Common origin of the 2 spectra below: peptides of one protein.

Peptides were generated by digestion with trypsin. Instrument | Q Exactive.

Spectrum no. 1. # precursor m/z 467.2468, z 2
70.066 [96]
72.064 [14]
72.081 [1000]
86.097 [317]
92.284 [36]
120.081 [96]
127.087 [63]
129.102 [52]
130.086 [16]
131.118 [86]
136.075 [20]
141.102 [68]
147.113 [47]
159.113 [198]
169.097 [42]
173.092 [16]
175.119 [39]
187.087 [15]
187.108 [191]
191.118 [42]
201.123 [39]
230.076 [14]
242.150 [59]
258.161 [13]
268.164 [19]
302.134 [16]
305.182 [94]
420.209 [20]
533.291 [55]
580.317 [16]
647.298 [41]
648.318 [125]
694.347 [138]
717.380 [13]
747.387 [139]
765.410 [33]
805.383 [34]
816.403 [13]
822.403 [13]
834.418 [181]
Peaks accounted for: y1 = 147.113 | y3 = 305.182 | y4 = 420.209 | y5 = 533.291 | y6 = 648.318 | y7 = 747.387 | y8 = 834.418 | b2 = 187.108 | y1-H2O = 129.102 | y1-NH3 = 130.086 | y8-H2O = 816.403 | b2-H2O = 169.097 | b3-H2O = 268.164 | a2 = 159.113 | internal SVD = 302.134 | immonium V = 72.081 | immonium L/I = 86.097
Assignment: VSVDIDGTK, confident, 99%

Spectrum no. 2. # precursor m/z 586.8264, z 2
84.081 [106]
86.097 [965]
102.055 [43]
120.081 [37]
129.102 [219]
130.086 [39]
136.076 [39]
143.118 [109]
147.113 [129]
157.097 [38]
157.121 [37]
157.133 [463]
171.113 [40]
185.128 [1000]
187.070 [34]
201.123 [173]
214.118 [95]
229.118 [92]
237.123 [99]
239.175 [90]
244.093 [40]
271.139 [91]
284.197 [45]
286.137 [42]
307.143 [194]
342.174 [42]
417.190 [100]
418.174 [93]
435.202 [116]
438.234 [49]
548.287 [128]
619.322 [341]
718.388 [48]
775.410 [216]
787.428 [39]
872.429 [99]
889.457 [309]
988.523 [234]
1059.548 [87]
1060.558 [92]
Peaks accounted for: y1 = 147.113 | y2 = 307.143 | y3 = 435.202 | y4 = 548.287 | y5 = 619.322 | y6 = 718.388 | y7 = 775.410 | y8 = 889.457 | y9 = 988.523 | b2 = 185.128 | b3 = 284.197 | y1-H2O = 129.102 | y1-NH3 = 130.086 | y3-H2O = 417.190 | y3-NH3 = 418.174 | y8-NH3 = 872.429 | b5-NH3 = 438.234 | a2 = 157.133 | internal AV-CO = 143.118 | internal GV = 157.097 | internal AV = 171.113 | internal VN = 214.118 | internal VNG = 271.139 | internal AVNG = 342.174 | immonium K-NH3 = 84.081 | immonium L/I = 86.097
Assignment: IAVNGVALQC(+57.02)K, confident, 99%

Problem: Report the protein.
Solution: Chitin-binding type-3 domain-containing protein (THAPSDRAFT_bd1882, B8LEN2, Thalassiosira pseudonana).

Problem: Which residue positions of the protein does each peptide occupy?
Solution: IAVNGVALQCK (222-232), VSVDIDGTK (299-307).

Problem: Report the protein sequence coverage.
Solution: Coverage = 20/570 residues = 4%.